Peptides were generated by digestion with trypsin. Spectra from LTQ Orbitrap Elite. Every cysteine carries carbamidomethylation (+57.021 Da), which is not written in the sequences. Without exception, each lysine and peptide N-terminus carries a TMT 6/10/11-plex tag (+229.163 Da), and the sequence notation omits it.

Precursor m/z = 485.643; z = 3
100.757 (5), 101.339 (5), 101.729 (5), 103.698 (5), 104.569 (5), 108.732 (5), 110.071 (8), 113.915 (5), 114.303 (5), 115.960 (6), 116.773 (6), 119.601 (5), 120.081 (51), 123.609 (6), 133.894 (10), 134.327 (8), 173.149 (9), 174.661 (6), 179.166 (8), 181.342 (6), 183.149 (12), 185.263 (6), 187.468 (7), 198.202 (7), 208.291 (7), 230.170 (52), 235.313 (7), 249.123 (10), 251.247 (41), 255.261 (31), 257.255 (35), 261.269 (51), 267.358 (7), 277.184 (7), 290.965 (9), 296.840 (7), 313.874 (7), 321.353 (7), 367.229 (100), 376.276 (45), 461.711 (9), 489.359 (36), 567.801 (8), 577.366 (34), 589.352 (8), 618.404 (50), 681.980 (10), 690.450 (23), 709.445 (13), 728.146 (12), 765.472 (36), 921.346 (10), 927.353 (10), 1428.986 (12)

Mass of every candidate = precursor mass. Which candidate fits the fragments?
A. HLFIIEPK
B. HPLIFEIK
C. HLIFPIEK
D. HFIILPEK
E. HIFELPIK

HPLIFEIK, labeled B.

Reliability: confident, 99%
Assigned peaks: 110.071 [H immonium] | 120.081 [F immonium] | 230.170 [tag ion] | 367.229 [b1+] | 376.276 [y1+] | 489.359 [y2+] | 577.366 [b3+] | 618.404 [y3+] | 690.450 [b4+] | 765.472 [y4+]